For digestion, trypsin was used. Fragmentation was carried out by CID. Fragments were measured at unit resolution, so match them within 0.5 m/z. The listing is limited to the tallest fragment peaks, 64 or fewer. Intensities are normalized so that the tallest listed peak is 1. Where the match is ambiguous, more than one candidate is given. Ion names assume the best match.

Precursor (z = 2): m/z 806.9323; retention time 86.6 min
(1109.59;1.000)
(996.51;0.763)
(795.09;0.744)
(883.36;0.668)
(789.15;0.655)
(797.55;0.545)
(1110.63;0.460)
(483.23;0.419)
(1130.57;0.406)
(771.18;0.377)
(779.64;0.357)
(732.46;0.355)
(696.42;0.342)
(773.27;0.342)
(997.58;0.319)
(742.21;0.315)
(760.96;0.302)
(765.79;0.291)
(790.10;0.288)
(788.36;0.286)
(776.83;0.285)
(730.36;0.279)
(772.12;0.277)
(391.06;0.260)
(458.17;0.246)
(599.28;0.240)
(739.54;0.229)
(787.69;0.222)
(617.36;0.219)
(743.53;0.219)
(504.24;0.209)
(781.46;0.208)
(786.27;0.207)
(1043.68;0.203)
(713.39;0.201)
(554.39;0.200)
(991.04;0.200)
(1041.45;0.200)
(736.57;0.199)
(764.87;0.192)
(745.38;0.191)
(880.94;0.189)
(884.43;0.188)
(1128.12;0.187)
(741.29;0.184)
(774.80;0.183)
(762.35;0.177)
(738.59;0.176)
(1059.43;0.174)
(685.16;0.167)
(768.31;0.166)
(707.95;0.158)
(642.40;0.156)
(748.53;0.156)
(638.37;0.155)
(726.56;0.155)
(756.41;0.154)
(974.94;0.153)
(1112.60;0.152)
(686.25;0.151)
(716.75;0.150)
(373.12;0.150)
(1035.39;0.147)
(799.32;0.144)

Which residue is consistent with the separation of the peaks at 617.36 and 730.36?
The gap comes to 113.00. The residue that fits is leucine or isoleucine (L/I), residue mass 113.08.

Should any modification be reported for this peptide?
No modification to report.

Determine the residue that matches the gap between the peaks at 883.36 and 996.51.
They sit 113.15 apart, and that matches leucine or isoleucine (L/I) (residue mass 113.08).

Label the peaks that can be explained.
483.23: y4; 554.39: y5 +A; 768.31: y7 +DV; 883.36: y8 +D; 996.51: y9 +L; 1109.59: y10 +I; 391.06: b3 +EFN; 504.24: b4 +I; 617.36: b5 +I; 730.36: b6 +L; 1059.43: b9 +DDV; 1130.57: b10 +A; 373.12: b3-H2O; 599.28: b5-H2O; 713.39: b6-NH3; 1041.45: b9-H2O; 1112.60: b10-H2O; 797.55: p-H2O²⁺; 884.43: y8+i; 997.58: y9+i; 1110.63: y10+i

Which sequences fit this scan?
- EFNIILDDVAITHL - near certain

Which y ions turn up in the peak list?
y4, y5, y7, y8, y9 and y10.

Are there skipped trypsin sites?
It has none.

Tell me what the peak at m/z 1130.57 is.
The identity of the m/z 1130.57 peak is b10: the first 10 residues (EFNIILDDVA), charge 1+.

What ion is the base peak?
Peak at m/z 1109.59, assigned y10: the last 10 residues (ILDDVAITHL), charge 1+.